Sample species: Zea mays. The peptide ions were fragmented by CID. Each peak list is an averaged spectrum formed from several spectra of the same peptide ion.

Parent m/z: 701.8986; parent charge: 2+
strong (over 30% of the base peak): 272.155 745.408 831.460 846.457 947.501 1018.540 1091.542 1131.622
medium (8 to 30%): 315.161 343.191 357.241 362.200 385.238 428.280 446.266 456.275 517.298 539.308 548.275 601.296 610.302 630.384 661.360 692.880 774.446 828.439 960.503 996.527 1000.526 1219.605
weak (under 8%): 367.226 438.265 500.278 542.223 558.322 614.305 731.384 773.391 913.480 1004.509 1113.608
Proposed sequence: SALLATTDLAGLTR (confidence 99%)
Monoisotopic mass: 1401.7827 Da; Bond coverage: 8 of 13
Annotated peaks: 272.155 (b3); 343.191 (AGLT internal); 357.241 (a4); 367.226 (b4-18); 385.238 (b4); 428.280 (a5); 438.265 (b5-18); 446.266 (y4); 456.275 (b5); 500.278 (y5-17); 517.298 (y5); 539.308 (b6-18); 630.384 (y6); 692.880 (p-18^2); 745.408 (y7); 773.391 (b8); 828.439 (y8-18); 846.457 (y8); 947.501 (y9); 996.527 (b11-18); 1000.526 (y10-18); 1018.540 (y10); 1113.608 (y11-18); 1131.622 (y11)